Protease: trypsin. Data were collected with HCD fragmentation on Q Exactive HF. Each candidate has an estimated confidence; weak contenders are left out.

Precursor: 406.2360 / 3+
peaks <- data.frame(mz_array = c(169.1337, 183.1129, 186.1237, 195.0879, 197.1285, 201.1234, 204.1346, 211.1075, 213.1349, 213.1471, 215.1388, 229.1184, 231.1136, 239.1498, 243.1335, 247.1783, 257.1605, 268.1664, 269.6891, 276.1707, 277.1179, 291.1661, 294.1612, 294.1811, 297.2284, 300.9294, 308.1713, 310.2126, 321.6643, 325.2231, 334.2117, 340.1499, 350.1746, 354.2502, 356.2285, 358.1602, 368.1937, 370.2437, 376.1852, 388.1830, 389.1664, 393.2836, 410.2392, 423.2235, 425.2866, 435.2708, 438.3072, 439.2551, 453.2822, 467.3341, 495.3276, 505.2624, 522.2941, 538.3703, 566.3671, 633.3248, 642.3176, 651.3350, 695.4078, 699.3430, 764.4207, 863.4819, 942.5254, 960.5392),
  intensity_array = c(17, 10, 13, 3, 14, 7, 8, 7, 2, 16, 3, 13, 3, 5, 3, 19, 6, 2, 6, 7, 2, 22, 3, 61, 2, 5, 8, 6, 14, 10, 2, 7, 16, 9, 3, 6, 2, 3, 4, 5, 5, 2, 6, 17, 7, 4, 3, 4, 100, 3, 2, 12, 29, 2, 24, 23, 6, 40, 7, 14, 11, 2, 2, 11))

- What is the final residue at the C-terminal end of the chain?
  K (lysine).

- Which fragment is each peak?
  294.1811 y2 +FK, 423.2235 y3 +E, 522.2941 y4 +V, 651.3350 y5 +E, 764.4207 y6 +I, 863.4819 y7 +V, 960.5392 y8 +P, 257.1605 b3 +AGK, 453.2822 b5 +PV, 566.3671 b6 +I, 695.4078 b7 +E, 276.1707 y2-H2O, 505.2624 y4-NH3, 633.3248 y5-H2O, 942.5254 y8-H2O, 239.1498 b3-H2O, 435.2708 b5-H2O, 425.2866 a5, 538.3703 a6, 169.1337 PV-CO internal, 186.1237 GK internal, 197.1285 PV internal, 201.1234 EV-CO internal, 211.1075 EV-H2O internal, 215.1388 IE-CO internal, 229.1184 EV internal, 243.1335 IE internal, 277.1179 EF internal, 310.2126 PVI internal, 325.2231 KPV internal, 340.1499 EVE-H2O internal, 358.1602 EVE internal, 376.1852 VEF internal, 438.3072 KPVI internal, 439.2551 PVIE internal

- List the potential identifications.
  AGKPVIEVEFK (prob. 0.99)

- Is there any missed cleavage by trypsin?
  Missed sites: 0.

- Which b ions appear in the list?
  b3, b5, b6 and b7.

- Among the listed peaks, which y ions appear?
  y2, y3, y4, y5, y6, y7 and y8.